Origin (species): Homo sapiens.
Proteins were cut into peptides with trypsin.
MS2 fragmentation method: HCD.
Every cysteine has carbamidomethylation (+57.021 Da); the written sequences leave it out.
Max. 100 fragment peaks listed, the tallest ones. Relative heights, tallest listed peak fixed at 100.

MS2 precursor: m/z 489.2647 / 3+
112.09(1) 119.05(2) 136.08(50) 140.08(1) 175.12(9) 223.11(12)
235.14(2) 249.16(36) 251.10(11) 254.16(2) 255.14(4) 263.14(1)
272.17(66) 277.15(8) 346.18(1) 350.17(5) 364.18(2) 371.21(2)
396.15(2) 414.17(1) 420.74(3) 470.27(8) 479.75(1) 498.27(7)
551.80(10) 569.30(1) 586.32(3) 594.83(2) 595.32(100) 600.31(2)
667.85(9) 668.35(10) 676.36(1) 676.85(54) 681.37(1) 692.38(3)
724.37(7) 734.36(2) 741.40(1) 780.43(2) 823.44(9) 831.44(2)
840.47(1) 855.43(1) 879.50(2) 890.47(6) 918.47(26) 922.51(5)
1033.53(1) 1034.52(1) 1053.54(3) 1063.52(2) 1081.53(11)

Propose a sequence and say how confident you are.
IYSYVVSRPQ(deam)PR (99%)

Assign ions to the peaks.
112.09 (Imm-R-NH3); 136.08 (Imm-Y); 175.12 (y1); 223.11 (int(YS-CO)); 235.14 (int(YV-CO)); 249.16 (a2); 251.10 (int(YS)); 254.16 (y2-H2O); 255.14 (y2-NH3); 263.14 (int(YV)); 272.17 (y2); 277.15 (b2); 346.18 (b3-H2O); 350.17 (int(SYV)); 364.18 (b3); 371.21 (y6++); 396.15 (int(YSY-H2O)); 414.17 (int(YSY)); 420.74 (y7++); 470.27 (y8++); 498.27 (y4); 551.80 (y9++); 586.32 (y10-H2O++); 595.32 (y10++); 667.85 (y11-H2O++); 668.35 (y11-H2O++ 13C); 676.85 (y11++); 724.37 (y6-NH3); 741.40 (y6); 823.44 (y7-NH3); 840.47 (y7); 922.51 (y8-NH3)

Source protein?
FAS-associated factor 2 (FAF2, Q96CS3), residues 78 to 89.

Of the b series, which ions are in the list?
b2 and b3.